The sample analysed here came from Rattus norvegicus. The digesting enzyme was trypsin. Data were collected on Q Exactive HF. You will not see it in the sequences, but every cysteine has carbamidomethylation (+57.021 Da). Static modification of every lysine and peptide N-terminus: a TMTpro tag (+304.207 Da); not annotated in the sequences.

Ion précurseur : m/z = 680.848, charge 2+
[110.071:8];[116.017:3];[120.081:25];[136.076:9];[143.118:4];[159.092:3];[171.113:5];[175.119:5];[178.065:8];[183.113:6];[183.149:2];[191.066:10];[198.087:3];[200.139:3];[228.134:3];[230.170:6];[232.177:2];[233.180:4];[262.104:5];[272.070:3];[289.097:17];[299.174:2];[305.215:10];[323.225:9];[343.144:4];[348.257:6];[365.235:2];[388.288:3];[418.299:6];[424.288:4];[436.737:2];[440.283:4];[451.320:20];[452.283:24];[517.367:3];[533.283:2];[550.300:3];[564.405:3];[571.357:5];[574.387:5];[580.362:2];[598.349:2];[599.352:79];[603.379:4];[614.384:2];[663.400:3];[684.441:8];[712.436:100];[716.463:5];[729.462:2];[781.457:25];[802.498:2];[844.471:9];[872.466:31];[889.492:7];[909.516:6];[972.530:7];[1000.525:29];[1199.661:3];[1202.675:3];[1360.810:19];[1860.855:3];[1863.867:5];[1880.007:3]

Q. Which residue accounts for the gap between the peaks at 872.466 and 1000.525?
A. The gap is 128.059, which matches glutamine (Q), residue mass 128.059.

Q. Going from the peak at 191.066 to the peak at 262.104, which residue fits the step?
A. The gap comes to 71.038. The residue that fits is alanine (A), residue mass 71.037.

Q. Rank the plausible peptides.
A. FFLCQVAGD, confident

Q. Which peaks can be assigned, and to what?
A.
* 712.436 = b3
* 599.352 = b2
* 872.466 = b4
* 1000.525 = b5
* 120.081 = imm(F)
* 452.283 = b1
* 289.097 = CQ internal
* 191.066 = y2
* 305.215 = tag ion
* 844.471 = a4
* 684.441 = a3
* 972.530 = a5
* 262.104 = y3
* 571.357 = a2
* 171.113 = VA internal
* 424.288 = a1
* 143.118 = VA-CO internal
* 200.139 = QV-CO internal
* 228.134 = QV internal
* 299.174 = QVA internal